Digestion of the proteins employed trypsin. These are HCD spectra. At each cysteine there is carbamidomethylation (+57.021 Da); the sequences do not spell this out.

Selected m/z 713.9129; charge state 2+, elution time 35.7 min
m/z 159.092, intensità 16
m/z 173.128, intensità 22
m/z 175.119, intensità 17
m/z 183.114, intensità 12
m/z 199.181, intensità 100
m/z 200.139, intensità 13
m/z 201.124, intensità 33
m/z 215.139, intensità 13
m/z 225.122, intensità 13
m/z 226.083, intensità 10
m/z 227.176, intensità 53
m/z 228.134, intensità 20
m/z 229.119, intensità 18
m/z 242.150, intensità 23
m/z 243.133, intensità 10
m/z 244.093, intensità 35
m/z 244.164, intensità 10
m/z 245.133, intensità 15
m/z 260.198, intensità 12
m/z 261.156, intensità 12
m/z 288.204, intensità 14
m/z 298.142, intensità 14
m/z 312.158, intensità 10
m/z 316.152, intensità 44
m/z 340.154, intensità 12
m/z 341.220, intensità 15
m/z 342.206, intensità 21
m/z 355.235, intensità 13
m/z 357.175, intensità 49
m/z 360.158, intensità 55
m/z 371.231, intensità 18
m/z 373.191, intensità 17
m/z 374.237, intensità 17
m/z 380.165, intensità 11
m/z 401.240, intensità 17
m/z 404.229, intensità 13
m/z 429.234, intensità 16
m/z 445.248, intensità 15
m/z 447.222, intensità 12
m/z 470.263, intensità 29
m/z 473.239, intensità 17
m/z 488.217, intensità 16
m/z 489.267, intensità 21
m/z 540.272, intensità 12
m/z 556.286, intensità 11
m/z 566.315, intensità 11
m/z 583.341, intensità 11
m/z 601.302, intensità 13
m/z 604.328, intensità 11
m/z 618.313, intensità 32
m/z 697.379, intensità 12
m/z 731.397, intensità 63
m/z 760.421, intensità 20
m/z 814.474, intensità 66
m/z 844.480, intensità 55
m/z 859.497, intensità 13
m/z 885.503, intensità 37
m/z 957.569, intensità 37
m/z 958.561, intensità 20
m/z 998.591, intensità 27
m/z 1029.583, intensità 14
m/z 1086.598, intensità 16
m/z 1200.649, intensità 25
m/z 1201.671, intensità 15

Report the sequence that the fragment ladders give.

The precursor ion (m/z 713.9129, charge 2+) has a neutral mass of 1425.811 Da.

y ions read from the C-terminal end; the starting point is water plus a proton (19.018):
y2 260.198: +241.180 = tentatively K + L/I, order unknown
y3 374.237: +114.039 = N
y4 489.267: +115.030 = D
y5 618.313: +129.046 = E
y6 731.397: +113.084 = L/I
y7 844.480: +113.083 = L/I
y8 957.569: +113.089 = L/I
y9 1086.598: +129.029 = E
y10 1200.649: +114.051 = N
Between the last y ion and the whole peptide (MH+): 226.17 = tentatively L/I + L/I

b series, N-terminal residue first, counted from a proton (1.007):
b2 227.176: +226.169 = tentatively L/I + L/I
b3 341.220: +114.044 = N
b4 470.263: +129.043 = E
b5 583.341: +113.078 = L/I

The steps fix <gap 226.169>NELLLEDN<gap 241.180>, where a mass stands for residues that they leave open. L = Leu or Ile.

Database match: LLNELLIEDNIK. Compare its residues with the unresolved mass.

LL accounts for the 226.169 gap (calc. 226.168).
IK accounts for the 241.180 gap (calc. 241.179).
The peptide's calculated mass is 1425.808 Da.

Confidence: near certain, 99%
Identified fragments:
260.198,y2
374.237,y3
489.267,y4
618.313,y5
731.397,y6
844.480,y7
957.569,y8
1086.598,y9
1200.649,y10
227.176,b2
341.220,b3
470.263,b4
583.341,b5
566.315,b5-NH3
199.181,a2
357.175,LNE internal